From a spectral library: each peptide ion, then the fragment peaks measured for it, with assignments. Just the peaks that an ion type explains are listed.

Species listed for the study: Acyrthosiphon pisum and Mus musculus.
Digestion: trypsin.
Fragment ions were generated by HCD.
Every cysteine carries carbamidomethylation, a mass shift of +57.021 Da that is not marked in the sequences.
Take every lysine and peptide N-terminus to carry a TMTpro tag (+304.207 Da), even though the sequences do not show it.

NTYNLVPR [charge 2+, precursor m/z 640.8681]
(112.087 10) (imm. R-NH3)
(136.076 22) (imm. Y)
(158.092 7) (y1-NH3)
(175.119 24) (y1)
(255.145 44) (y2-NH3)
(272.172 60) (y2)
(305.215 6) (cleaved tag)
(371.240 11) (y3)
(379.161 6) (int TYN)
(419.257 14) (b1)
(484.324 11) (y4)
(492.245 6) (int TYNL)
(520.305 28) (b2)
(581.341 9) (y5-NH3)
(598.367 9) (y5)
(631.862 4) (precursor-H2O²⁺)
(632.355 10) (precursor-NH3²⁺)
(683.368 24) (b3)
(761.430 14) (y6)
(769.416 6) (a4)
(797.411 100) (b4)
(862.478 19) (y7)
(882.500 16) (a5)
(910.495 63) (b5)
(981.569 5) (a6)
(1009.563 25) (b6)
Estimated confidence: 0.99

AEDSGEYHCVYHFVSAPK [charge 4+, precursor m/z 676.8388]
(110.071 100) (imm. H)
(120.081 40) (imm. F)
(136.076 17) (imm. Y)
(219.149 4) (int FV-CO)
(247.144 2) (int FV)
(257.140 2) (int HF-CO)
(273.135 4) (int YH-CO)
(274.690 17) (y2²⁺)
(285.135 2) (int HF)
(301.130 3) (int YH)
(305.215 4) (cleaved tag)
(376.252 3) (b1)
(451.320 18) (y1)
(505.294 3) (b2)
(548.373 79) (y2)
(560.229 5) (int YHCV)
(584.925 10) (b12³⁺)
(597.273 12) (b8²⁺)
(619.410 9) (y3)
(620.321 13) (b3)
(633.948 2) (b13³⁺)
(634.282 3) (b13³⁺ M+1)
(688.431 2) (y4-H2O)
(706.442 27) (y4)
(707.353 3) (b4)
(726.823 46) (b10²⁺)
(764.374 7) (b5)
(799.351 2) (b11-H2O²⁺)
(805.510 9) (y5)
(808.354 60) (b11²⁺)
(865.422 3) (a6)
(876.884 14) (b12²⁺)
(893.417 22) (b6)
(950.417 2) (b13²⁺)
(950.920 3) (b13²⁺ M+1)
(952.579 3) (y6)
(1028.485 3) (a7)
(1056.481 17) (b7)
(1193.542 3) (b8)
Estimated confidence: 0.99